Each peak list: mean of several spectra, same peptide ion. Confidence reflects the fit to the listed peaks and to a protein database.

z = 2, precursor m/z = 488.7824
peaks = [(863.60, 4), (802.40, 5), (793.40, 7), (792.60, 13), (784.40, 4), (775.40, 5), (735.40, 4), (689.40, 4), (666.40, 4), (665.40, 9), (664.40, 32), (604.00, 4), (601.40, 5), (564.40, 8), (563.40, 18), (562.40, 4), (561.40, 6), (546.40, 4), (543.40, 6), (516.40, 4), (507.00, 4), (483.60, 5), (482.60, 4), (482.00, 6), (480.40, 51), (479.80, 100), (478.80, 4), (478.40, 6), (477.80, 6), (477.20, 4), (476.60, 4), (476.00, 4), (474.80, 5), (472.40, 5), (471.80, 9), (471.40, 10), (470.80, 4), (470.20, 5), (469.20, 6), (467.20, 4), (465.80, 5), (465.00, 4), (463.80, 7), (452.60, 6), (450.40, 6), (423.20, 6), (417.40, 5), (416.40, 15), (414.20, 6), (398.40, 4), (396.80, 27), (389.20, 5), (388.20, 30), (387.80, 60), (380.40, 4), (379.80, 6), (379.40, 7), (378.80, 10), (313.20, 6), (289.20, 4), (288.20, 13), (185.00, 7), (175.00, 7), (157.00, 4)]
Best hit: LAQTFQIR (prob. 0.99)
Calculated monoisotopic mass: 975.5502 Da
Cleavages seen: 7 of 7
Residues whose order the peaks leave open: none
Labelled peaks: 175.00 (y1), 288.20 (y2), 416.40 (y3), 563.40 (y4), 664.40 (y5), 792.60 (y6), 396.80 (y6++), 863.60 (y7), 185.00 (b2), 313.20 (b3), 414.20 (b4), 561.40 (b5), 689.40 (b6), 802.40 (b7), 546.40 (y4-NH3), 775.40 (y6-NH3), 387.80 (y6-H2O++), 543.40 (b5-H2O), 784.40 (b7-H2O), 479.80 (p-H2O++), 417.40 (y3 13C), 564.40 (y4 13C), 665.40 (y5 13C), 793.40 (y6 13C)

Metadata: Sample from Danio rerio. Fragmentation was done with CID. Fragment masses are of low resolution, good to about 0.5 m/z.